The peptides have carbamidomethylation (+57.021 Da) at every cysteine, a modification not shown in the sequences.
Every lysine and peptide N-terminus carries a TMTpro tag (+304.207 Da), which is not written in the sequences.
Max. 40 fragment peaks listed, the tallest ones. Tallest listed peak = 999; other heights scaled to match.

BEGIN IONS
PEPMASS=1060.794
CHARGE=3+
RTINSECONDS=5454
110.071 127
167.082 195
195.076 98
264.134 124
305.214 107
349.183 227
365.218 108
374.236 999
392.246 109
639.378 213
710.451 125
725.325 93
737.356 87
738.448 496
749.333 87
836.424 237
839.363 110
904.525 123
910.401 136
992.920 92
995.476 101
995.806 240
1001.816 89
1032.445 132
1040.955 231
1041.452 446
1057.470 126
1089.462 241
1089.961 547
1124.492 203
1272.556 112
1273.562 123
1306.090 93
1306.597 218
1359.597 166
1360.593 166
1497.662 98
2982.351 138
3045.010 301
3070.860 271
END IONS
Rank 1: S(ph)PPAVPS(ph)PPSSTDHSSQFANFNDSSR
Reliability: high, 85%
Other possibilities: other [very low, 15%]
Modified residues: phosphorylation on S1 and phosphorylation on S7; Formula: C123[13C]7H197N35[15N]2O52P2; Calculated monoisotopic mass: 3179.3559 Da; Bond coverage: 10 of 25; From protein: Probable helicase with zinc finger domain (Helz, Q6DFV5)
Ion assignments: 349.183 [y3]; 725.325 [y6]; 839.363 [y7]; 910.401 [y8]; 1057.470 [y9]; 1272.556 [y11]; 1359.597 [y12]; 1040.955 [y19++]; 737.356 [b4]; 836.424 [b5]; 1032.445 [y19-NH3++]; 1306.090 [y25-H3PO4++]; 639.378 [b4-H3PO4]; 738.448 [b5-H3PO4]; 365.218 [int PPAV]; 110.071 [H immonium]; 305.214 [cleaved tag]; 1041.452 [y19++ 13C]; 1273.562 [y11 13C]; 1306.597 [y25-H3PO4++ 13C]; 1360.593 [y12 13C]

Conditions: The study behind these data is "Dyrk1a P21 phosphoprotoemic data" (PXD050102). Taxon: Mus musculus. Recorded for this sample: material: whole brain; time: postnatal day 21; extract: phosphopeptide immunoaffinity enrichment. Proteolysis was carried out with trypsin. Instrument and fragmentation method: Orbitrap Fusion, HCD.